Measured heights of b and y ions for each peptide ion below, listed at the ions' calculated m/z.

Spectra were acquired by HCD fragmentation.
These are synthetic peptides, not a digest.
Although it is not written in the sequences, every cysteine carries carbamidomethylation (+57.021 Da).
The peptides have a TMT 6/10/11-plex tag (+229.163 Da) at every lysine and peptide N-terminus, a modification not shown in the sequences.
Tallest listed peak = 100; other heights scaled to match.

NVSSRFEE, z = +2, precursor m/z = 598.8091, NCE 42
#1 148.060;30 "y1"
#2 344.213;100 "b1"
#3 387.227;73 "b5++"
#4 424.171;12 "y3"
#5 443.282;80 "b2"
#6 460.761;8 "b6++"
#7 525.282;25 "b7++"
#8 530.314;78 "b3"
#9 580.273;8 "y4"
#10 617.346;41 "b4"
#11 667.305;14 "y5"
#12 754.337;33 "y6"
#13 853.405;23 "y7"

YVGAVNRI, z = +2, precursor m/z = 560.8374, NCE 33
#1 132.102;7 "y1"
#2 288.203;7 "y2"
#3 393.234;70 "b1"
#4 402.246;3 "y3"
#5 492.302;39 "b2"
#6 495.290;75 "b7++"
#7 501.314;5 "y4"
#8 549.323;23 "b3"
#9 572.352;5 "y5"
#10 620.361;100 "b4"
#11 629.373;48 "y6"
#12 719.429;65 "b5"
#13 728.441;52 "y7"
#14 833.472;23 "b6"

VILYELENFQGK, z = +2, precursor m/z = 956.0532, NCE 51
#1 329.239;100 "b1"
#2 376.276;5 "y1"
#3 433.297;8 "y2"
#4 442.323;46 "b2"
#5 555.407;20 "b3"
#6 561.356;2 "y3"
#7 718.470;5 "b4"
#8 847.513;4 "b5"

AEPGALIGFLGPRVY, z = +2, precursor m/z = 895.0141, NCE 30
#1 301.207;27 "b1"
#2 430.250;100 "b2"
#3 527.303;2 "b3"
#4 534.303;3 "y4"
#5 584.324;3 "b4"
#6 591.325;6 "y5"
#7 655.361;6 "b5"
#8 704.409;3 "y6"
#9 754.943;11 "b13++"
#10 768.445;8 "b6"
#11 804.477;7 "b14++"
#12 851.477;2 "y7"
#13 881.529;7 "b7"
#14 908.499;8 "y8"
#15 938.551;4 "b8"
#16 1021.583;4 "y9"
#17 1085.619;4 "b9"
#18 1134.667;3 "y10"
#19 1198.703;4 "b10"
#20 1255.725;2 "b11"
#21 1262.726;1 "y12"
#22 1359.778;19 "y13"
#23 1488.821;2 "y14"

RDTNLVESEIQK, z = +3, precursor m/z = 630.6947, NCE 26
#1 251.153;16 "b2++"
#2 252.671;7 "y2++"
#3 301.677;2 "b3++"
#4 309.213;14 "y3++"
#5 358.698;4 "b4++"
#6 373.734;2 "y4++"
#7 376.276;37 "y1"
#8 415.240;15 "b5++"
#9 417.250;5 "y5++"
#10 464.774;43 "b6++"
#11 481.771;3 "y6++"
#12 501.298;2 "b2"
#13 504.334;83 "y2"
#14 529.296;67 "b7++"
#15 531.306;1 "y7++"
#16 572.812;24 "b8++"
#17 617.418;43 "y3"
#18 637.333;100 "b9++"
#19 693.875;85 "b10++"
#20 695.393;1 "y10++"
#21 716.389;2 "b4"
#22 746.461;14 "y4"
#23 757.904;30 "b11++"
#24 829.473;4 "b5"
#25 833.493;29 "y5"
#26 928.541;8 "b6"
#27 962.536;23 "y6"
#28 1057.584;7 "b7"
#29 1061.604;4 "y7"
#30 1144.616;2 "b8"
#31 1273.659;9 "b9"
#32 1386.743;3 "b10"

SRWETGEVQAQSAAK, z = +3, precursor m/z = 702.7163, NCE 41
#1 237.155;5 "b2++"
#2 317.202;2 "b1"
#3 376.276;52 "y1"
#4 394.716;9 "b4++"
#5 445.240;3 "b5++"
#6 447.313;56 "y2"
#7 473.303;7 "b2"
#8 473.751;12 "b6++"
#9 518.350;38 "y3"
#10 538.272;100 "b7++"
#11 587.806;25 "b8++"
#12 605.382;67 "y4"
#13 651.836;55 "b9++"
#14 659.383;1 "b3"
#15 687.354;13 "b10++"
#16 733.441;17 "y5"
#17 751.383;6 "b11++"
#18 788.425;5 "b4"
#19 794.899;2 "b12++"
#20 804.478;18 "y6"
#21 889.473;2 "b5"
#22 932.536;3 "y7"
#23 946.494;5 "b6"
#24 1075.537;37 "b7"
#25 1174.605;10 "b8"
#26 1302.664;5 "b9"
#27 1373.701;2 "b10"

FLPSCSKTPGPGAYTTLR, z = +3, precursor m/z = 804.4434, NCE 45
#1 175.119;38 "y1"
#2 288.203;7 "y2"
#3 377.239;100 "b1"
#4 389.251;4 "y3"
#5 490.323;43 "b2"
#6 587.375;1 "b3"
#7 639.868;8 "b7++"
#8 653.362;4 "y5"
#9 674.407;5 "b4"
#10 690.391;7 "b8++"
#11 724.399;3 "y6"
#12 745.930;1 "y12++"
#13 767.429;5 "b10++"
#14 781.420;5 "y7"
#15 834.438;4 "b5"
#16 844.466;4 "b12++"
#17 878.473;9 "y8"
#18 879.984;2 "b13++"
#19 921.470;3 "b6"
#20 935.495;9 "y9"
#21 961.516;2 "b14++"
#22 1032.547;40 "y10"
#23 1133.595;8 "y11"

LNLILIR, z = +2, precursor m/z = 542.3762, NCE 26
#1 175.119;100 "y1"
#2 288.203;5 "y2"
#3 343.254;18 "b1"
#4 401.287;4 "y3"
#5 457.297;14 "b2"
#6 570.381;15 "b3"
#7 627.455;6 "y5"
#8 683.465;43 "b4"
#9 741.498;29 "y6"
#10 796.549;82 "b5"
#11 909.633;76 "b6"

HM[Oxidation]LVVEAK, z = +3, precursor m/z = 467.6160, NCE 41
#1 184.118;13 "b1++"
#2 224.160;1 "y2++"
#3 257.636;100 "b2++"
#4 314.178;25 "b3++"
#5 363.712;2 "b4++"
#6 367.229;77 "b1"
#7 376.276;29 "y1"
#8 447.313;42 "y2"
#9 514.265;49 "b2"
#10 576.355;35 "y3"
#11 627.349;19 "b3"
#12 675.424;27 "y4"
#13 726.417;5 "b4"
#14 774.492;2 "y5"

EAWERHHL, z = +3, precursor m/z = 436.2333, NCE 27
#1 132.102;10 "y1"
#2 269.161;20 "y2"
#3 281.664;4 "y4++"
#4 359.213;4 "b1"
#5 406.220;2 "y3"
#6 451.240;32 "b5++"
#7 474.744;3 "y7++"
#8 519.770;100 "b6++"
#9 562.321;2 "y4"
#10 588.299;60 "b7++"
#11 616.329;3 "b3"
#12 691.363;2 "y5"
#13 745.372;4 "b4"
#14 901.473;4 "b5"
#15 1038.532;1 "b6"

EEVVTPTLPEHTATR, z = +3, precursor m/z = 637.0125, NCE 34
#1 175.119;23 "y1"
#2 276.167;4 "y2"
#3 293.159;10 "y5++"
#4 347.204;8 "y3"
#5 357.680;4 "y6++"
#6 359.213;10 "b1"
#7 406.206;13 "y7++"
#8 448.251;14 "y4"
#9 488.255;52 "b2"
#10 561.799;2 "y10++"
#11 585.310;30 "y5"
#12 587.324;83 "b3"
#13 686.392;73 "b4"
#14 714.353;14 "y6"
#15 787.440;53 "b5"
#16 811.406;100 "y7"
#17 924.490;11 "y8"
#18 985.540;11 "b7"
#19 1025.537;10 "y9"
#20 1098.624;4 "b8"
#21 1122.590;18 "y10"
#22 1223.638;2 "y11"

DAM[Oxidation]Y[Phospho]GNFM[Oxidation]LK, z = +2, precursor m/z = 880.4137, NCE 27
#1 345.197;100 "b1"
#2 376.276;67 "y1"
#3 416.234;36 "b2"
#4 489.360;22 "y2"
#5 563.270;9 "b3"
#6 636.395;9 "y3"
#7 783.464;11 "y4"
#8 806.299;10 "b4"
#9 954.528;7 "y6"
#10 977.364;6 "b6"
#11 1124.432;7 "b7"
#12 1271.468;8 "b8"
#13 1344.593;7 "y8"
#14 1384.552;11 "b9"
#15 1415.630;17 "y9"

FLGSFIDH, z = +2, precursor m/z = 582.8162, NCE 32
#1 156.077;100 "y1"
#2 271.104;70 "y2"
#3 377.239;11 "b1"
#4 384.188;8 "y3"
#5 490.323;11 "b2"
#6 547.344;7 "b3"
#7 634.376;28 "b4"
#8 675.310;2 "y6"
#9 781.445;55 "b5"
#10 894.529;27 "b6"
#11 1009.556;65 "b7"

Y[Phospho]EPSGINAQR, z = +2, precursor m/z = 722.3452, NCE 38
#1 175.119;100 "y1"
#2 303.178;16 "y2"
#3 374.215;24 "y3"
#4 421.728;1 "y8++"
#5 473.200;53 "b1"
#6 488.258;27 "y4"
#7 601.342;9 "y5"
#8 602.242;78 "b2"
#9 658.363;24 "y6"
#10 699.295;6 "b3"
#11 745.395;8 "y7"
#12 786.327;21 "b4"
#13 842.448;89 "y8"
#14 843.349;24 "b5"
#15 956.433;24 "b6"
#16 971.490;19 "y9"
#17 1070.476;21 "b7"
#18 1141.513;11 "b8"
#19 1269.571;17 "b9"